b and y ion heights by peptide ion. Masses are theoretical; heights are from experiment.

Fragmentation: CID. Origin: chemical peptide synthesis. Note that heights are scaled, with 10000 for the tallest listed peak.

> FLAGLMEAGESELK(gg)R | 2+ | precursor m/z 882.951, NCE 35
```text
261.1598 | 200 [b2]
332.1969 | 300 [b3]
389.2183 | 900 [b4]
417.2568 | 1200 [y2]
466.7434 | 100 [y7 2+]
502.3024 | 1300 [b5]
530.3409 | 1700 [y3]
566.7833 | 200 [y9 2+]
632.3035 | 500 [y10 2+]
633.3429 | 1300 [b6]
659.3835 | 1500 [y4]
688.8456 | 600 [y11 2+]
717.3563 | 2600 [y12 2+]
746.4155 | 5298 [y5]
752.8748 | 4199 [y13 2+]
762.3855 | 1500 [b7]
795.8953 | 100 [b14 2+]
809.4169 | 1600 [y14 2+]
833.4226 | 2200 [b8]
875.4581 | 1000 [y6]
890.4440 | 200 [b9]
932.4796 | 10000 [y7]
1003.5167 | 7402 [y8]
1019.4866 | 1000 [b10]
1106.5187 | 400 [b11]
1132.5593 | 6201 [y9]
1235.5613 | 300 [b12]
1263.5997 | 6602 [y10]
1348.6454 | 500 [b13]
1376.6838 | 600 [y11]
1433.7053 | 800 [y12]
1504.7424 | 700 [y13]
1590.7832 | 1200 [b14]
```

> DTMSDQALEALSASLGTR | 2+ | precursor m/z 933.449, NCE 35
```text
276.1666 | 100 [y2]
333.1881 | 1100 [y3]
435.1544 | 300 [b4]
446.2722 | 1200 [y4]
502.7722 | 100 [y10 2+]
533.3042 | 4099 [y5]
550.1813 | 400 [b5]
604.3413 | 3101 [y6]
658.8621 | 300 [y13 2+]
678.2399 | 700 [b6]
691.3734 | 10000 [y7]
749.2770 | 1600 [b7]
759.8915 | 200 [y15 2+]
804.4574 | 4099 [y8]
825.4118 | 3000 [y16 2+]
862.3611 | 3000 [b8]
875.4945 | 5801 [y9]
991.4037 | 2200 [b9]
1004.5371 | 6299 [y10]
1062.4408 | 1899 [b10]
1117.6212 | 3601 [y11]
1175.5249 | 5298 [b11]
1188.6583 | 3301 [y12]
1262.5569 | 1899 [b12]
1316.7168 | 2100 [y13]
1333.5940 | 2200 [b13]
1420.6261 | 1100 [b14]
1431.7438 | 900 [y14]
1518.7759 | 900 [y15]
1533.7101 | 600 [b15]
1691.7793 | 200 [b17]
```

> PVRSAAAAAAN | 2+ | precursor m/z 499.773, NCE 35
```text
204.0979 | 900 [y2]
275.1350 | 500 [y3]
327.1901 | 300 [b7 2+]
346.1721 | 600 [y4]
353.2296 | 400 [b3]
362.7086 | 1600 [b8 2+]
398.2272 | 10000 [b9 2+]
417.2092 | 400 [y5]
433.7458 | 9702 [b10 2+]
440.2616 | 200 [b4]
451.2462 | 200 [y10 2+]
488.2463 | 900 [y6]
511.2987 | 400 [b5]
582.3358 | 700 [b6]
653.3729 | 1400 [b7]
724.4100 | 2600 [b8]
795.4471 | 4099 [b9]
802.4166 | 200 [y9]
866.4843 | 3401 [b10]
```

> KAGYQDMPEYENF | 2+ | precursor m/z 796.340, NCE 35
```text
280.1292 | 1400 [y2]
409.1718 | 700 [y3]
420.2242 | 700 [b4]
446.2051 | 200 [b8 2+]
548.2827 | 1200 [b5]
572.2351 | 900 [y4]
592.2581 | 1100 [b10 2+]
656.7794 | 2600 [b11 2+]
663.3097 | 2100 [b6]
701.2777 | 400 [y5]
713.8008 | 10000 [b12 2+]
891.4029 | 700 [b8]
929.3710 | 1100 [y7]
1020.4455 | 2500 [b9]
1044.3979 | 900 [y8]
1172.4564 | 500 [y9]
1183.5088 | 4199 [b10]
1312.5514 | 5801 [b11]
1335.5198 | 500 [y10]
1392.5413 | 600 [y11]
1426.5944 | 100 [b12]
1463.5784 | 200 [y12]
```

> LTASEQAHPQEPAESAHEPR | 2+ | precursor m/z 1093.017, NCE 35
```text
401.2143 | 100 [y3]
538.2732 | 300 [y4]
609.3104 | 200 [y5]
674.3180 | 100 [y12 2+]
696.3423 | 1000 [y6]
701.3464 | 400 [b7]
742.8475 | 200 [y13 2+]
778.3660 | 200 [y14 2+]
825.3849 | 300 [y7]
838.4053 | 3601 [b8]
842.3953 | 200 [y15 2+]
892.9136 | 100 [b17 2+]
935.4581 | 200 [b9]
950.4326 | 300 [y17 2+]
957.4348 | 200 [b18 2+]
985.9512 | 400 [y18 2+]
993.4749 | 3401 [y9]
1036.4750 | 100 [y19 2+]
1063.5167 | 900 [b10]
1122.5175 | 700 [y10]
1192.5593 | 1801 [b11]
1250.5760 | 400 [y11]
1347.6288 | 10000 [y12]
1360.6492 | 100 [b13]
1484.6876 | 1100 [y13]
1489.6918 | 500 [b14]
1555.7249 | 200 [y14]
1576.7238 | 200 [b15]
1647.7609 | 100 [b16]
1784.8198 | 200 [b17]
1913.8624 | 1100 [b18]
```

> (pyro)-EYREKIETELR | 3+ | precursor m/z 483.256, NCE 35
```text
175.1190 | 900 [y1]
259.6503 | 100 [y4 2+]
275.1026 | 200 [b2]
280.6268 | 100 [b4 2+]
288.2030 | 7798 [y2]
324.1716 | 200 [y5 2+]
344.6743 | 400 [b5 2+]
380.7136 | 800 [y6 2+]
401.2163 | 7998 [b6 2+]
417.2456 | 1500 [y3]
431.2037 | 800 [b3]
444.7611 | 500 [y7 2+]
465.7376 | 3301 [b7 2+]
509.2824 | 200 [y8 2+]
516.2615 | 500 [b8 2+]
518.2933 | 9502 [y4]
560.2463 | 2200 [b4]
580.7828 | 1801 [b9 2+]
637.3248 | 500 [b10 2+]
647.3359 | 10000 [y5]
688.3413 | 7998 [b5]
760.4199 | 1400 [y6]
801.4254 | 800 [b6]
930.4680 | 300 [b7]
```

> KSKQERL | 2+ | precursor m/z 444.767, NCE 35
```text
216.1343 | 1000 [b2]
288.2030 | 1500 [y2]
337.2032 | 1400 [y5 2+]
344.2292 | 800 [b3]
379.2194 | 4900 [b6 2+]
380.7192 | 3601 [y6 2+]
417.2456 | 1801 [y3]
545.3042 | 3799 [y4]
601.3304 | 700 [b5]
673.3992 | 3701 [y5]
760.4312 | 10000 [y6]
```

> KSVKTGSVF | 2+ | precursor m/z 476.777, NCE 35
```text
166.0863 | 1892 [y1]
216.1343 | 270 [b2]
265.1547 | 811 [y2]
315.2027 | 1081 [b3]
394.2372 | 2703 [b8 2+]
443.2976 | 1351 [b4]
510.2558 | 540 [y5]
544.3453 | 270 [b5]
601.3668 | 540 [b6]
638.3508 | 1351 [y6]
688.3988 | 811 [b7]
737.4192 | 2162 [y7]
787.4672 | 2703 [b8]
824.4512 | 10000 [y8]
```